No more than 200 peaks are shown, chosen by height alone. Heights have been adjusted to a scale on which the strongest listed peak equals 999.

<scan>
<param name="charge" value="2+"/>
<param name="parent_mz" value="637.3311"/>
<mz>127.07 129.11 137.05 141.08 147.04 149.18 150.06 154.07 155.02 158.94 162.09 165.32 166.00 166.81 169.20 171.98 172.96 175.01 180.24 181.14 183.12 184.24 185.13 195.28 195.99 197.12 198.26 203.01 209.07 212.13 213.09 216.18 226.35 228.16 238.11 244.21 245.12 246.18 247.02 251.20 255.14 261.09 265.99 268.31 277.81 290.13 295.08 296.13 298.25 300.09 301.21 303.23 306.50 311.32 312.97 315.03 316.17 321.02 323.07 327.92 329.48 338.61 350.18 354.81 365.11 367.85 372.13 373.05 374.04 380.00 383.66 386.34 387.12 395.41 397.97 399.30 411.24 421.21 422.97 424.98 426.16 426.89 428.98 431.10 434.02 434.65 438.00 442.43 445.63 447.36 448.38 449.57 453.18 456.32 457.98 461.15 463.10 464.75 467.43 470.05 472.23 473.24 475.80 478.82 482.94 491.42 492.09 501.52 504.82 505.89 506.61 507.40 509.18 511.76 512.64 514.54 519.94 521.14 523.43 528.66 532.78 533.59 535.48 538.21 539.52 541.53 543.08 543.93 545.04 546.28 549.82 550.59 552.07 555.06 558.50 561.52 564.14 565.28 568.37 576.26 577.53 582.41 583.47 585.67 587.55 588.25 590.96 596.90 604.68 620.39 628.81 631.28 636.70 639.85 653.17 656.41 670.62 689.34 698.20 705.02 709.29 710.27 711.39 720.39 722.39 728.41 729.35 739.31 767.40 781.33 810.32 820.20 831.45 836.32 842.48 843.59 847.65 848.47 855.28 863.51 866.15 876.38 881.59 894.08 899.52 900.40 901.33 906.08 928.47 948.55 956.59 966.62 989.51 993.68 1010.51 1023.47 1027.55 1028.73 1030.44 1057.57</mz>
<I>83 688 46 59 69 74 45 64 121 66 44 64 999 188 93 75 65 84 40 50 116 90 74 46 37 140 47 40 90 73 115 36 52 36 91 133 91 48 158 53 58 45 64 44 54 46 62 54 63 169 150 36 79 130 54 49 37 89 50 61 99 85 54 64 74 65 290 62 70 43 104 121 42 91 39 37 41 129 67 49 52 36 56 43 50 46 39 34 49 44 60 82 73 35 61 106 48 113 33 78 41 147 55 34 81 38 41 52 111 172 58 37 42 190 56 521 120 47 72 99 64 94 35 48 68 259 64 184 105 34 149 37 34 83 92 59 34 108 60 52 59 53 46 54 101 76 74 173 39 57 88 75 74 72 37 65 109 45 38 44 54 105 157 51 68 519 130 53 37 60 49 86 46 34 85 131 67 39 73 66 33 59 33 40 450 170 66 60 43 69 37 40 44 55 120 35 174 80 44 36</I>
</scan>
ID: VM[+15.9949]KGNPSATAGPK
Certainty: 99%
Monoisotopic mass: 1272.6496 Da; Explained intensity: 23%; Bond coverage: 8 of 12; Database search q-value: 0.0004; Protein match: Neuronal migration protein doublecortin (Dcx, Q9ESI7); Order taken from the database: V1-M2, P6-A8, A10-G11
Peak identities: y1 147.04 | y2 244.21 | y4 372.13 | y5 473.24 | y8 728.41 | y9 842.48 | y10 899.52 | y11 1027.55 | y11^2 514.54 | b2 247.02 | b11 1030.44 | y1-H2O 129.11 | y8-NH3 711.39 | y11-NH3 1010.51 | y4+i 373.05 | y8+i 729.35 | y10+i 900.40 | y11+i 1028.73

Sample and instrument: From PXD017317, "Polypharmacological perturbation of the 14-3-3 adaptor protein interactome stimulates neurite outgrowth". Sample origin: Rattus norvegicus. The sample: material: cortical neuron lysate; time: 7 days in vitro; extract: GST-14-3-3 epsilon pull-down. The digest was prepared with trypsin. Instrument: Orbitrap Fusion. The fragment scans are low resolution (about ±0.5 m/z).